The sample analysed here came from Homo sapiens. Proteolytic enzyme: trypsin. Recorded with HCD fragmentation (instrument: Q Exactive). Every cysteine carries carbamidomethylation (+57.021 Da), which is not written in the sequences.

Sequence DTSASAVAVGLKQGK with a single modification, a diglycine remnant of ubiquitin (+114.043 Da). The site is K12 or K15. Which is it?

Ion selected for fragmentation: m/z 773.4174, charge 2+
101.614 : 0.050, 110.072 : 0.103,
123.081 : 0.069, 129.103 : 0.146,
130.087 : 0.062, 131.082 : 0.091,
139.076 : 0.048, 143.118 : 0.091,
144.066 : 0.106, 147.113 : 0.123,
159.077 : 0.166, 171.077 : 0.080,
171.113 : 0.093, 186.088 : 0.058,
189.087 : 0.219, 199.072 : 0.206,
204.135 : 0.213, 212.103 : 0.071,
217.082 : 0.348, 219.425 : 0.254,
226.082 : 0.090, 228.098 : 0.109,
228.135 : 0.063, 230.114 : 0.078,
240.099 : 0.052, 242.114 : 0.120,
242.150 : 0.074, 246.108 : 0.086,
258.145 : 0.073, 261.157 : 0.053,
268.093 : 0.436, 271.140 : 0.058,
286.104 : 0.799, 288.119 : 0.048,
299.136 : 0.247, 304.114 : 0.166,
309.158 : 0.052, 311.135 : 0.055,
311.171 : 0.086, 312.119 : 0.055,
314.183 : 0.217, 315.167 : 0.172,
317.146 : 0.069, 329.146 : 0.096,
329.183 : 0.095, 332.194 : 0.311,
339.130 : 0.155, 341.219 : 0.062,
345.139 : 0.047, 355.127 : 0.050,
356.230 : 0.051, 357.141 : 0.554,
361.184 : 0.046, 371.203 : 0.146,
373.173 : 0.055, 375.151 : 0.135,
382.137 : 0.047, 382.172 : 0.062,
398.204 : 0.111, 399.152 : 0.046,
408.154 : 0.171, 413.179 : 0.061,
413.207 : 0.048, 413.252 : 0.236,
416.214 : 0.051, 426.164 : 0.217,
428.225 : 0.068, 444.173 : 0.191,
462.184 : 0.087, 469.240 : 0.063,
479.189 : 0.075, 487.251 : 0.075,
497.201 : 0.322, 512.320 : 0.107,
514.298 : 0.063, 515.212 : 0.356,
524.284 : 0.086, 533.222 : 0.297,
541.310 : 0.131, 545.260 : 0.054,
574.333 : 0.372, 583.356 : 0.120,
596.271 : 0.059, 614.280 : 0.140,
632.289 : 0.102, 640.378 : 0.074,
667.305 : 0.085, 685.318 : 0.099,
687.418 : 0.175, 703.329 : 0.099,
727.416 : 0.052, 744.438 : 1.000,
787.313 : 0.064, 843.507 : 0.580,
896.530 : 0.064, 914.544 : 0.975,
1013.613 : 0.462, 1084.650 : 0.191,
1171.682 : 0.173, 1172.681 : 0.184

The fragment evidence, y(1) at 147.113, y(2) at 204.135 and y(3) at 332.194, agrees with K12 but not with K15. K12 carries the modification: DTSASAVAVGLK(gg)QGK.

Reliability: secure
Labelled peaks:
147.113 y(1)
204.135 y(2)
332.194 y(3)
574.333 y(4)
687.418 y(5)
744.438 y(6)
843.507 y(7)
914.544 y(8)
1013.613 y(9)
1084.650 y(10)
1171.682 y(11)
217.082 b(2)
304.114 b(3)
375.151 b(4)
462.184 b(5)
533.222 b(6)
632.289 b(7)
703.329 b(8)
129.103 y(1)-H2O
130.087 y(1)-NH3
314.183 y(3)-H2O
315.167 y(3)-NH3
727.416 y(6)-NH3
199.072 b(2)-H2O
286.104 b(3)-H2O
357.141 b(4)-H2O
444.173 b(5)-H2O
515.212 b(6)-H2O
614.280 b(7)-H2O
685.318 b(8)-H2O
189.087 a(2)
131.082 internal SA-CO
143.118 internal AV-CO
159.077 internal SA
171.113 internal AV
186.088 internal QG
212.103 internal ASA-H2O
228.098 internal SAS-H2O
228.135 internal AVG
230.114 internal ASA
242.150 internal AVA
246.108 internal SAS
258.145 internal SAV
317.146 internal SASA
329.183 internal ASAV
341.219 internal AVAV
356.230 internal LK(gg)
371.203 internal K(gg)Q
413.252 internal GLK(gg)
428.225 internal K(gg)QG
512.320 internal VGLK(gg)
541.310 internal GLK(gg)Q
1172.681 y(11) isotope